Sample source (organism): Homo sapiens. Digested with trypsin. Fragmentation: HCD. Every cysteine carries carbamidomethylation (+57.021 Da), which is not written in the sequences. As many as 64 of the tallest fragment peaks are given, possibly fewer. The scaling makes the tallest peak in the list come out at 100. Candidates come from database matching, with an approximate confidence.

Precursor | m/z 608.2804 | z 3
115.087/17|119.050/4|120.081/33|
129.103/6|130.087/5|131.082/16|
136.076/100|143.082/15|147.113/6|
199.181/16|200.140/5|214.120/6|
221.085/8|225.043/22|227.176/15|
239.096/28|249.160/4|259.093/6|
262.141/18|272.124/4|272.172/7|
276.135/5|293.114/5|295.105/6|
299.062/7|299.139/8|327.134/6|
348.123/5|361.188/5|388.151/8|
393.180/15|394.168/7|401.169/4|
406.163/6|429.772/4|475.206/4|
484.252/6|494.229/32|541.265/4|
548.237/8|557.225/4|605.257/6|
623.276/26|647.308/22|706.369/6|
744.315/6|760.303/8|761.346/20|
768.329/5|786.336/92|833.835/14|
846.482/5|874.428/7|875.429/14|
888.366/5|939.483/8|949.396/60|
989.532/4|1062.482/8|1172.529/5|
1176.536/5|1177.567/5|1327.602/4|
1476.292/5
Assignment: AAEEFVNIYYETMDK - 99%
Modified residues: none | Precursor error: +3.4 ppm | Matched intensity: 70% | Neutral mass: 1821.819 Da | Order not shown by the fragments: none
Fragment matches: Y immonium at 136.076 | y6 at 786.336 | y7 at 949.396 | F immonium at 120.081 | y4 at 494.229 | y5 at 623.276 | b6 at 647.308 | b7 at 761.346 | y2 at 262.141 | a2 at 115.087 | y3 at 393.180 | b2 at 143.082 | y8 at 1062.482 | b5 at 548.237 | int. YY-CO at 299.139 | int. EEF-H2O at 388.151 | b8 at 874.428 | y1 at 147.113 | int. EEF at 406.163 | int. EE at 259.093 | y5-H2O at 605.257 | b7-NH3 at 744.315 | int. YY at 327.134 | int. VN at 214.120 | y1-H2O at 129.103 | y1-NH3 at 130.087 | y9 at 1176.536 | y6-H2O at 768.329 | int. TMD at 348.123 | int. YE at 293.114 | int. FVN at 361.188 | y7 2+ at 475.206 | b4 at 401.169 | int. YYET at 557.225 | b3 at 272.124